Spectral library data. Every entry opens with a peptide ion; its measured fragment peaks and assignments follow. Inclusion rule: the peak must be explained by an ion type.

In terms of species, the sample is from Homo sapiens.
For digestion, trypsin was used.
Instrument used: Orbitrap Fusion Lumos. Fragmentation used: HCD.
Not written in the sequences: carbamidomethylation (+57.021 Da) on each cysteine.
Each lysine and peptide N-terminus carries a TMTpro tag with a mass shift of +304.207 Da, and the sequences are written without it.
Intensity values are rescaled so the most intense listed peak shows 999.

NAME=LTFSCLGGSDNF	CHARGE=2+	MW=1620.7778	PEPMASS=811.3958
120.081[419] (immonium F)
166.086[51] (y1)
185.055[70] (int(SD-H2O))
202.082[54] (int(GGS))
203.066[73] (int(SD))
230.077[108] (int(DN))
263.103[119] (y2-NH3)
280.129[108] (y2)
299.098[128] (int(SDN-H2O))
305.214[155] (whole tag)
317.109[117] (int(SDN))
374.130[49] (int(GSDN))
378.130[49] (y3-NH3)
390.304[88] (a1)
418.299[428] (b1)
501.337[117] (b2-H2O)
519.346[429] (b2)
578.221[39] (y6-H2O)
579.205[66] (y6-NH3)
638.420[94] (a3)
648.405[112] (b3-H2O)
666.415[433] (b3)
725.451[39] (a4)
735.436[257] (b4-H2O)
753.447[439] (b4)
885.482[352] (a5)
895.467[215] (b5-H2O)
913.477[999] (b5)
998.566[163] (a6)
1026.562[394] (b6)
1083.583[386] (b7)
1140.604[160] (b8)
1199.641[48] (a9)
1227.641[48] (b9)
1342.665[100] (b10)
Chance of being right: 99%